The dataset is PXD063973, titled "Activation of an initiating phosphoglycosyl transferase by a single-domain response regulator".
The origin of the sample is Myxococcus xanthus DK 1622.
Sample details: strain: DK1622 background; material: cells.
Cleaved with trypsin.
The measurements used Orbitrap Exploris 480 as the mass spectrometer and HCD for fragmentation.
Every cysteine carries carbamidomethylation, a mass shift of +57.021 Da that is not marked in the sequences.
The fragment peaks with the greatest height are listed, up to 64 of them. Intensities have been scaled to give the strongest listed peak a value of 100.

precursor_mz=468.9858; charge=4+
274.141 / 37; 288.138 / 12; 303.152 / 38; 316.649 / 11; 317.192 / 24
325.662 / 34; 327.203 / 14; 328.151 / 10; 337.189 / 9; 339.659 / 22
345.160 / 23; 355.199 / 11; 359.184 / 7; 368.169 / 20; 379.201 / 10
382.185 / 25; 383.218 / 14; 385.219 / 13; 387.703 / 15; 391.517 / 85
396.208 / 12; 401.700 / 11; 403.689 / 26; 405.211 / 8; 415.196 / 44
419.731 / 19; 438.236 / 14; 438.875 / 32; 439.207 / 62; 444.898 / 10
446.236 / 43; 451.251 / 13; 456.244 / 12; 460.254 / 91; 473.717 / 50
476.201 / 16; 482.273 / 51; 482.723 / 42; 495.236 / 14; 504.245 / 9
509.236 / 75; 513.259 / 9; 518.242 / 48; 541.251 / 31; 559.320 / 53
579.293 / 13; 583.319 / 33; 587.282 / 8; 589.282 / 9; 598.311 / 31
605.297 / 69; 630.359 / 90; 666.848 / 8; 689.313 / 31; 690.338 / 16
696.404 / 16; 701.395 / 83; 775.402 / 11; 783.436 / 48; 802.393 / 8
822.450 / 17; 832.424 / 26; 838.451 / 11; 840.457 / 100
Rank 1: HGFQAHGAASAHAALEAAR
Chance of being right: 99%
Next best: none
Mods: none | Bond coverage: 13 of 18 | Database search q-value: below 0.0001 | Neutral mass: 1871.914 Da | Order not shown by the fragments: G2-A5, A17-R19
Fragment ions:
y3 317.192
b6++ 339.659
b7++ 368.169
b12+++ 391.517
b8++ 403.689
b13+++ 415.196
y8++ 419.731
b14+++ 438.875
b9++ 439.207
y14+++ 444.898
y4 446.236
b10-H2O++ 473.717
b10++ 482.723
b11-H2O++ 509.236
a5 513.259
b11++ 518.242
b5 541.251
y5 559.320
y18+++ 579.293
y13++ 598.311
y6 630.359
y14++ 666.848
y7 701.395
y8 838.451
Looks chimeric with: SHHNVGGLPETMK [z=3] - y3 379.201, b4 476.201, y5 605.297, b7 689.313, y7 775.402, b8 802.393, y8 832.424